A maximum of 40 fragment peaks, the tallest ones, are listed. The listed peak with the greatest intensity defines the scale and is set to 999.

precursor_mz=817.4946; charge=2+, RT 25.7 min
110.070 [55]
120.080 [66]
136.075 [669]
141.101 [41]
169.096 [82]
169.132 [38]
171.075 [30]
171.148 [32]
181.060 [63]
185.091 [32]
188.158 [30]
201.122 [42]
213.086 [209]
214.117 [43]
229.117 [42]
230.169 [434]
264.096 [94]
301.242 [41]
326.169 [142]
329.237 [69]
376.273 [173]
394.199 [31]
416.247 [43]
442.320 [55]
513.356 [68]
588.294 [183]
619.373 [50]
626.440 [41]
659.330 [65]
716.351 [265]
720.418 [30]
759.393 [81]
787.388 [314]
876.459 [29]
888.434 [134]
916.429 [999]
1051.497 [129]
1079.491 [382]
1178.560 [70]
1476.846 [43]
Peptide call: [+229.1629]-VLALAGFEVEK[+229.1629]
Match confidence: strong
Modified residues: a TMT 6/10/11-plex tag on the N-terminus and a TMT 6/10/11-plex tag on K11
Calculated mass: 1632.9856 Da
Cleavages seen: 5 of 10
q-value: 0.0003
What each peak is:
120.08,immonium F
230.17,tag ion
301.24,a1
329.24,b1
376.27,y1
442.32,b2
513.36,b3
626.44,b4

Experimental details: Digestion protease: trypsin. Acquired with HCD fragmentation.